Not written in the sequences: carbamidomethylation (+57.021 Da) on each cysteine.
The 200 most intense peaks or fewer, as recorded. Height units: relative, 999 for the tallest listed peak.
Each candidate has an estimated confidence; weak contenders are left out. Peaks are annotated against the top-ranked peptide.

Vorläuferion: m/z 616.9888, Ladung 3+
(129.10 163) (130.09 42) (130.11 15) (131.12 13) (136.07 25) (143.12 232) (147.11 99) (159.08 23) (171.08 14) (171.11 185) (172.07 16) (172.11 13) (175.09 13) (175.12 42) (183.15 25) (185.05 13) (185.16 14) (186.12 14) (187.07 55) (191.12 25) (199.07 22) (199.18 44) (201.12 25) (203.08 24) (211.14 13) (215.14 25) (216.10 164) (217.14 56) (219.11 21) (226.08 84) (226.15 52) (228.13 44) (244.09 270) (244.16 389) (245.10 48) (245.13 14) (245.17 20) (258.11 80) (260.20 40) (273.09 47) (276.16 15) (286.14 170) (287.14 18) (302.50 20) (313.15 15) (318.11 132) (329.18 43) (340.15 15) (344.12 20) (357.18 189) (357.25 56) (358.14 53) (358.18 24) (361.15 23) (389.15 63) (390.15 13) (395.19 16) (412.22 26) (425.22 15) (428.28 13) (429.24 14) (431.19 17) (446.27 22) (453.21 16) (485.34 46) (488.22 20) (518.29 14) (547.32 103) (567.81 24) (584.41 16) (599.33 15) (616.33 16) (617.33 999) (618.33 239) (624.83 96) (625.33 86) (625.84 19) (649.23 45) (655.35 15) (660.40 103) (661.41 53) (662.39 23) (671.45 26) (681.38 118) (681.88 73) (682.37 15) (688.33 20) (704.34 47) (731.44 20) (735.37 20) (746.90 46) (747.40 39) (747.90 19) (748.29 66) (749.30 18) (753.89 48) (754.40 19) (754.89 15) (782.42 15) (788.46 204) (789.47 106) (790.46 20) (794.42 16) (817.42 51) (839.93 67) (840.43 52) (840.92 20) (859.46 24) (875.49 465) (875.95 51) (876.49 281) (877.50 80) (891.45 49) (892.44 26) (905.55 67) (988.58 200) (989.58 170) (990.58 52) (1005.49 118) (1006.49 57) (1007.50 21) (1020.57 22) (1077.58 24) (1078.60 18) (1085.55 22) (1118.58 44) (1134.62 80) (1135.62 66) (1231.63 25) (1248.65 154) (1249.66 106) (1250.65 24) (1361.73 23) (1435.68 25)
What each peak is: 129.10: y1-H2O | 130.09: y1-NH3 | 130.11: y1-H2O iso1 | 143.12: a2 | 147.11: y1 | 171.11: b2 | 172.11: b2 iso1 | 226.15: y2-H2O | 244.16: y2 | 245.17: y2 iso1 | 258.11: internal ADA | 286.14: b3 | 287.14: b3 iso1 | 318.11: internal DAM | 329.18: a4 | 344.12: internal NGGD | 357.18: b4 | 357.25: y3 | 389.15: internal ADAM | 390.15: internal ADAM iso1 | 431.19: internal DAMI | 485.34: y4 | 488.22: b5 | 567.81: y11²⁺ | 584.41: y5 | 624.83: y12²⁺ | 671.45: y6 | 681.38: y13²⁺ | 681.88: y13²⁺ iso1 | 682.37: y13²⁺ iso2 | 746.90: y14²⁺ | 747.40: y14²⁺ iso1 | 782.42: y15²⁺ | 839.93: y16²⁺ | 840.43: y16²⁺ iso1 | 905.55: y8 | 1020.57: y9 | 1077.58: y10 | 1134.62: y11 | 1135.62: y11 iso1 | 1231.63: y12-NH3 | 1248.65: y12 | 1249.66: y12 iso1 | 1361.73: y13
Possible identities:
- VADAMINGGDSFSVKIPK (99%)
Formula: C81H133N21O26S
Monoisotopic mass: 1847.9451 Da
Precursor mass error: -0.3 ppm
Intensity explained: 36%
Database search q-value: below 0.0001
Probably mixed in: NELSGALTGLTR (2+), giving 175.12: y1 | 244.09: b2 | 276.16: y2 | 446.27: y4 | 547.32: y5 | 660.40: y6 | 731.44: y7 | 788.46: y8 | 875.49: y9 | 988.58: y10

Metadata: The biological material was derived from Nasonia vitripennis. Digestion protease: trypsin. Mass spectrometer used: Q Exactive HF.